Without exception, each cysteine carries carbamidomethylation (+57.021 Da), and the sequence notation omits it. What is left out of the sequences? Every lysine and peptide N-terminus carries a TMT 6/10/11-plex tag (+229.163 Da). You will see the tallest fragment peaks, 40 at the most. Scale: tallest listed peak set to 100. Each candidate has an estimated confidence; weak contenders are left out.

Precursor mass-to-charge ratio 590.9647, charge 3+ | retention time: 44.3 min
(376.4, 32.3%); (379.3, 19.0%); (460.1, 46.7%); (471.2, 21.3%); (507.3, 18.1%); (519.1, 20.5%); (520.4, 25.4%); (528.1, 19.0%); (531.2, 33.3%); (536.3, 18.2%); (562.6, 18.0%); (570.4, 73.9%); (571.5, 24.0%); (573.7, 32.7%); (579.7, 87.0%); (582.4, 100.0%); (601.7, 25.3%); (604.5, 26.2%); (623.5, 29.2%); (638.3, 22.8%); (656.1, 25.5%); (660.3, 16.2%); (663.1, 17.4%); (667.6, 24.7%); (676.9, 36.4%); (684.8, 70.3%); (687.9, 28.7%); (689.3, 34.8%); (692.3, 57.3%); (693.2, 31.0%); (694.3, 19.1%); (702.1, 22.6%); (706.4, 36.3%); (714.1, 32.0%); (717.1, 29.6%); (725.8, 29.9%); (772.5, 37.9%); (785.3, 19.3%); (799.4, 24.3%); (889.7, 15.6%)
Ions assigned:
| m/z | ion |
|---|---|
| 379.3 | y3 |
| 460.1 | b6++ |
| 507.3 | y4 |
| 528.1 | y9++ |
| 570.4 | b3 |
| 571.5 | b3 isotope |
| 601.7 | y10++ |
| 687.9 | b10-H2O++ |
| 714.1 | y12++ |
| 725.8 | b11++ |
Potential peptides:
- NLIFNSCGEQGFR (confident, 98%)
Mass error: +0.0 ppm
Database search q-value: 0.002
Taxon: Homo sapiens
Neutral mass: 1769.872 Da

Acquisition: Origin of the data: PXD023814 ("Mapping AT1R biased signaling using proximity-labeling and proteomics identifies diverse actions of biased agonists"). Organism of origin: Homo sapiens. Experimental condition: material: cells (streptavidin-enriched proximity-labeled proteins); genotype: doxycycline-inducible AT1R-APEX overexpression; extract: biotin-streptavidin enrichment; method: TMT multiplexed labeling, Orbitrap. Digestion enzyme: trypsin. Method used for fragmentation: CID. Fragment m/z values are accurate only to about 0.5.